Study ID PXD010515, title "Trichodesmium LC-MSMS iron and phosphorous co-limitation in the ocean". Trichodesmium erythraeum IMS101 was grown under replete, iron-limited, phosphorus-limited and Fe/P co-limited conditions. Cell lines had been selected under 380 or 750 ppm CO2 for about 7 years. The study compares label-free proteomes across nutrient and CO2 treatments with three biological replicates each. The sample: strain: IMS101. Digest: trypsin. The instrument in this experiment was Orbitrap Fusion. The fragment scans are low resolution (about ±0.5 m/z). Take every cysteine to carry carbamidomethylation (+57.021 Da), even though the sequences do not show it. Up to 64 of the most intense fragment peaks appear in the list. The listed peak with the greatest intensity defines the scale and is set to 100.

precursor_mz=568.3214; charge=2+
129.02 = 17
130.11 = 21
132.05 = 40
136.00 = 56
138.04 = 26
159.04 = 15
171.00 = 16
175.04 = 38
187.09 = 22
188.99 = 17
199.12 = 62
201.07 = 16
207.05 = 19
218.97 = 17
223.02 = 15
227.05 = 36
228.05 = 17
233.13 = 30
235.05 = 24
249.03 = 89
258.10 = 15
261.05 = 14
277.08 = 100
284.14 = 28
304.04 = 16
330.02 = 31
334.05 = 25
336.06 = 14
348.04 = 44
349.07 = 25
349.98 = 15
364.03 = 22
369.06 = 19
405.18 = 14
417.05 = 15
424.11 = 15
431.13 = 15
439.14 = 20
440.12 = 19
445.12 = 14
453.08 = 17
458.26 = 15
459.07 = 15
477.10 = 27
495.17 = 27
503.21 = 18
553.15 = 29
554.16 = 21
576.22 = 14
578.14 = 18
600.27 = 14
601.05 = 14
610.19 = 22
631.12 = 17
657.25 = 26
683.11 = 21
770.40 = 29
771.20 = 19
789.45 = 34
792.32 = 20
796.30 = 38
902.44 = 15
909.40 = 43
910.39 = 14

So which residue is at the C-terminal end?
R, that is, arginine.

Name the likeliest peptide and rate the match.
LLLLEDTYR
Confidence: 0.99

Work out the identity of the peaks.
175.04: y1 | 439.14: y3 | 683.11: y5 | 796.30: y6 | 909.40: y7 | 227.05: b2 | 453.08: b4 | 199.12: a2 | 136.00: imm. Y | 910.39: y7 iso1

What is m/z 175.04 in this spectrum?
m/z 175.04 is assigned as y1, that is, the last residue (R), charge 1+.

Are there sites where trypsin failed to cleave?
It has none.